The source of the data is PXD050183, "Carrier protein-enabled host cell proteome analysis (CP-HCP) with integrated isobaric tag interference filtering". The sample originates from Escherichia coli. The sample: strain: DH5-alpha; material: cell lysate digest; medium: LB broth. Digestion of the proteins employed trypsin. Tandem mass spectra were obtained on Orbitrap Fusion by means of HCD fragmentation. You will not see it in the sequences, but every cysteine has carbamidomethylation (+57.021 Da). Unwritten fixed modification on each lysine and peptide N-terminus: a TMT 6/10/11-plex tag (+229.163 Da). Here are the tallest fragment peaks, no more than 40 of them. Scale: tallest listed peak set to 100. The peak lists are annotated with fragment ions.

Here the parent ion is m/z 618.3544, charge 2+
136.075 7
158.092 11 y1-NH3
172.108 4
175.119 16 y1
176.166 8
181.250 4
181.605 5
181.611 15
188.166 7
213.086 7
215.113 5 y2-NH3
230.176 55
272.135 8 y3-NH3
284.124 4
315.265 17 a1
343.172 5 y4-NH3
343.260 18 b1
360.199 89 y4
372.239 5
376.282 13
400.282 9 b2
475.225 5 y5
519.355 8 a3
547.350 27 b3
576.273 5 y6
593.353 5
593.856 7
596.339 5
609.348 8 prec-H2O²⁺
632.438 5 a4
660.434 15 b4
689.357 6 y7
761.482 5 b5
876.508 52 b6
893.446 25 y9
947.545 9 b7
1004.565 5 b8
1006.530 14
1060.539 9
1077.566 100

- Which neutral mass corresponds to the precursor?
  Computed: 1234.694 Da. Method: (m/z − 1.00728) × 2.

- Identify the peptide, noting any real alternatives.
  LGFITDAGGR (confident, 99%)

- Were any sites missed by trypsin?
  No missed sites.

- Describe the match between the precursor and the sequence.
  The m/z should be 618.3509 in theory, so the error is +5.6 ppm.